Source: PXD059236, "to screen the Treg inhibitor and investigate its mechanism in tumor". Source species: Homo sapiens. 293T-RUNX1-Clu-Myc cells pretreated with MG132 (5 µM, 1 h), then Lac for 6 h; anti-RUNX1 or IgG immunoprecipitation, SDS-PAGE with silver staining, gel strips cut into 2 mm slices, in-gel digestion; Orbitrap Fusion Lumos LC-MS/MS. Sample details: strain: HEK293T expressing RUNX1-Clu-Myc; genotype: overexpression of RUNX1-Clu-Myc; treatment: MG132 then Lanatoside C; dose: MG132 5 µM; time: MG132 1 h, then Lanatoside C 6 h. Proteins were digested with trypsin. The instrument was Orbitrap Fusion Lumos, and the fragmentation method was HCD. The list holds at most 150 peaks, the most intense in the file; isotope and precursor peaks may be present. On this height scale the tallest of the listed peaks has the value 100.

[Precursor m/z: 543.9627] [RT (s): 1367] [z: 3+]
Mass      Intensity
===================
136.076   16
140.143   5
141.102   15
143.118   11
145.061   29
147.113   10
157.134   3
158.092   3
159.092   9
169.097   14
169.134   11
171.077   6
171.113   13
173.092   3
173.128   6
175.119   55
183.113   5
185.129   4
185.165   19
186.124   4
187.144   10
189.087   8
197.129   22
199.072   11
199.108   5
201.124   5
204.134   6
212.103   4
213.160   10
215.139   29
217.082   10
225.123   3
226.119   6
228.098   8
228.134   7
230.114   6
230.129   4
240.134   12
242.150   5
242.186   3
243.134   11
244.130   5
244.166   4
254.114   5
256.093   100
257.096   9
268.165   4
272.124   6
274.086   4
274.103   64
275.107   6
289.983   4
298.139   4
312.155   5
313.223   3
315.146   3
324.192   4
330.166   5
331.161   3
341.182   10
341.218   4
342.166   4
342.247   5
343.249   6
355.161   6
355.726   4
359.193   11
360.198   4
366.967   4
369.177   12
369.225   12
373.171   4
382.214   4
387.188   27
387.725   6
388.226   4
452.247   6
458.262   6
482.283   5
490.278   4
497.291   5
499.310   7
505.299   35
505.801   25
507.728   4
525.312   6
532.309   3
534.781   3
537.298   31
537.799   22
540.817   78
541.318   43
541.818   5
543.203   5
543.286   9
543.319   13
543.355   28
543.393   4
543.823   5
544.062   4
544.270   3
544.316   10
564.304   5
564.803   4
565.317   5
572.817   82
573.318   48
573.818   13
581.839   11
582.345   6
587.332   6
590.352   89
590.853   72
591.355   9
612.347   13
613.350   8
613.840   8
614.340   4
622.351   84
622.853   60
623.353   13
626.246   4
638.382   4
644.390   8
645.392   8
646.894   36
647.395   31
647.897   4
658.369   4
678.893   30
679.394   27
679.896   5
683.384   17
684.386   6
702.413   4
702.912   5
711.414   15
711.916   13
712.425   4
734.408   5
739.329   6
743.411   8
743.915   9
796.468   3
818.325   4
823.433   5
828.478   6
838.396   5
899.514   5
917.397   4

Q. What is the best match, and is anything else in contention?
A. GSEIVAGLEKM[+15.9949]PARR - confident, 99%

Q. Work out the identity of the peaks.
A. 141.102 (PA-CO internal), 143.118 (VA-CO internal), 145.061 (b2), 158.092 (y1-NH3), 169.097 (PA internal), 171.113 (VA internal), 175.119 (y1), 185.165 (IV-CO internal), 189.087 (SE-CO internal), 199.072 (SE-H2O internal), 213.160 (IV internal), 215.139 (EI-CO internal), 217.082 (SE internal), 225.123 (EI-H2O internal), 228.134 (VAG internal), 242.150 (AGL internal), 243.134 (EI internal), 256.093 (b3-H2O), 257.096 (b3-H2O+i), 274.103 (b3), 275.107 (b3+i), 312.155 (SEI-H2O internal), 330.166 (SEI internal), 341.218 (IVAG internal), 355.726 (y6-CH4SO(2+)), 359.193 (a4), 360.198 (a4+i), 369.177 (b4-H2O), 387.188 (b4), 387.725 (y6(2+)), 388.226 (y6(2+)+i), 452.247 (y7(2+)), 482.283 (y4-NH3), 499.310 (y4), 505.299 (y9-CH4SO(2+)), 505.801 (y9-CH4SO(2+)+i), 537.298 (y9(2+)), 537.799 (y9(2+)+i), 540.817 (y10-CH4SO(2+)), 541.318 (y10-CH4SO(2+)+i), 541.818 (y10-CH4SO(2+)+2i), 564.304 (y10-NH3(2+)), 564.803 (y10-NH3(2+)+i), 572.817 (y10(2+)), 573.318 (y10(2+)+i), 573.818 (y10(2+)+2i), 582.345 (y5-CH4SO), 590.352 (y11-CH4SO(2+)), 590.853 (y11-CH4SO(2+)+i), 591.355 (y11-CH4SO(2+)+2i), 613.840 (y11-NH3(2+)), 614.340 (y11-NH3(2+)+i), 622.351 (y11(2+)), 622.853 (y11(2+)+i), 623.353 (y11(2+)+2i), 646.894 (y12-CH4SO(2+)), 647.395 (y12-CH4SO(2+)+i), 647.897 (y12-CH4SO(2+)+2i), 678.893 (y12(2+)), 679.394 (y12(2+)+i), 679.896 (y12(2+)+2i), 711.414 (y13-CH4SO(2+)), 711.916 (y13-CH4SO(2+)+i), 734.408 (y13-H2O(2+)), 743.411 (y13(2+)), 743.915 (y13(2+)+i)